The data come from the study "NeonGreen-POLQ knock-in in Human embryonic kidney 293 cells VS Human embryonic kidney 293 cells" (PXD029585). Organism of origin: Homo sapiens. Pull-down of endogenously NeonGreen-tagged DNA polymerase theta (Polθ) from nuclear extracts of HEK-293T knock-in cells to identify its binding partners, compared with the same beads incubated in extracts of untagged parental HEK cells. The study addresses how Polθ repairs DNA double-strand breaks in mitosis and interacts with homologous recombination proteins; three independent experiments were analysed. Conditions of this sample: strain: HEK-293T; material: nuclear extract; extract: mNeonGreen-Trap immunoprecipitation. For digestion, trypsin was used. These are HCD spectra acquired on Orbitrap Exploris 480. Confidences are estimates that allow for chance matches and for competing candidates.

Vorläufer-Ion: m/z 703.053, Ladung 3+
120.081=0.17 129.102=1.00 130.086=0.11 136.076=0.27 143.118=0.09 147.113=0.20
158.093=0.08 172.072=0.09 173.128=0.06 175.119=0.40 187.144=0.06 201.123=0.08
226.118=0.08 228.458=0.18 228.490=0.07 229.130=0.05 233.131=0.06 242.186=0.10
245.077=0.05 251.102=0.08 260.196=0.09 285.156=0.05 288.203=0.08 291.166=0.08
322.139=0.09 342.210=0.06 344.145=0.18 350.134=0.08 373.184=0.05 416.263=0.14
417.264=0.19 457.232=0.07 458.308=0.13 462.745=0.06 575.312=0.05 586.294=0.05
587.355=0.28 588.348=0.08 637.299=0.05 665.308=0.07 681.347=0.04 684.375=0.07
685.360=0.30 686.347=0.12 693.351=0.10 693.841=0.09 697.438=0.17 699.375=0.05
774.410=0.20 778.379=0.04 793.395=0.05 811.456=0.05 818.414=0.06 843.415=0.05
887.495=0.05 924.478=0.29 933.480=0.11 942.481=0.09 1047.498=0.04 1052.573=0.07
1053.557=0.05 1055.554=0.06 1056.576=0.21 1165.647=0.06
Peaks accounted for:
y(1) +K 147.113
y(2) +I 260.196
y(5) +FYE 699.375
y(7) +PQ 924.478
y(7)^2+ 462.745
y(8) +K 1052.573
y(9) +L 1165.647
y(13)^2+ 811.456
y(15)^2+ +ED 933.480
b(2) +LK 242.186
b(7) 843.415
b(8) +V 942.481
b(9) +L 1055.554
y(1)-H2O 129.102
y(1)-NH3 130.086
y(5)-H2O 681.347
int(PQF) 373.184
int(PQFYEI) 778.379
immonium F 120.081
immonium Y 136.076
First choice: LKEDQQTVLKPQFYEIK (prob. 99%)
Modified residues: none | Monoisotopic mass: 2106.1361 Da | Share of listed intensity explained: 39% | Backbone bonds with an ion: 9 of 16 | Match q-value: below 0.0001 | Taxon: Homo sapiens | Order not shown by the fragments: L1-K2, E3-D4, Q5-T7, P11-Q12, F13-E15